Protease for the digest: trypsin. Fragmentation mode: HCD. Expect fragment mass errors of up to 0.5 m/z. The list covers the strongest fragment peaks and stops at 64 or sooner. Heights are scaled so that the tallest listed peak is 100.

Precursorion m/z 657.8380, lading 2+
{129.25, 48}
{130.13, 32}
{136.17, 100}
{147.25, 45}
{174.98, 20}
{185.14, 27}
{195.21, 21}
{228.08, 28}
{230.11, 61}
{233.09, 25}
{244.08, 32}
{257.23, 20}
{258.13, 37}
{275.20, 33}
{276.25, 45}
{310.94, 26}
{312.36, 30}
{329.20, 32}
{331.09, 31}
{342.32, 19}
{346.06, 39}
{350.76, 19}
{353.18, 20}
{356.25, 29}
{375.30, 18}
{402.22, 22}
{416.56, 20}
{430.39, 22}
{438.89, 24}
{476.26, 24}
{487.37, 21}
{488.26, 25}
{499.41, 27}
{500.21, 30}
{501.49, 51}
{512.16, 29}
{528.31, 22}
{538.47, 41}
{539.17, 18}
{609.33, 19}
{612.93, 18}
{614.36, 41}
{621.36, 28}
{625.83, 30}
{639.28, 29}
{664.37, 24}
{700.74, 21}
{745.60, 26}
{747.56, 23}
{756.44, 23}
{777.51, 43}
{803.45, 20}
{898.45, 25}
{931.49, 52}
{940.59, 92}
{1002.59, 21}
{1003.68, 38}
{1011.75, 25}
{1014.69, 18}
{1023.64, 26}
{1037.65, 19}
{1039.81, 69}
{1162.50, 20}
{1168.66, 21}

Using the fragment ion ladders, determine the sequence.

The precursor at m/z 657.8380, charge 2+, has a neutral mass of 1313.661 Da.

Starting from water plus a proton (19.018), the y series reads from the C-terminus:
y1 147.25: +128.23 = K/Q
y2 276.25: +129.00 = E
y3 375.30: +99.05 = V
y4 538.47: +163.17 = Y
Gap from the last y ion to MH+: 776.20 = unidentified residues

Start at 1.007 (a proton) and follow the b series from the N-terminus:
b ion 501.49: +500.48 = unidentified residues
b ion 664.37: +162.88 = Y
b ion 777.51: +113.14 = L/I
b ion 940.59: +163.08 = Y
b ion 1168.66: +228.07 = a mass that would fit D + L/I, or E + V, or M + P, or N + N
Whole peptide (MH+, less water) minus the last b ion: 128.00 = K/Q

Partial sequence: {500.48}YLYVE(K/Q). Any L could be I.

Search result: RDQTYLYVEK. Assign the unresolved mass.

RDQT weighs 500.234, for the gap of 500.48.
Whole peptide: calculated 1313.662 Da, measured 1313.661.

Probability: 99%
Ions assigned: {"147.25": "y1+ +K", "276.25": "y2+ +E", "375.30": "y3+ +V", "538.47": "y4+ +Y", "501.49": "b4+", "664.37": "b5+ +Y", "777.51": "b6+ +L", "940.59": "b7+ +Y", "1168.66": "b9+ +VE", "129.25": "a1+", "136.17": "Imm-Y"}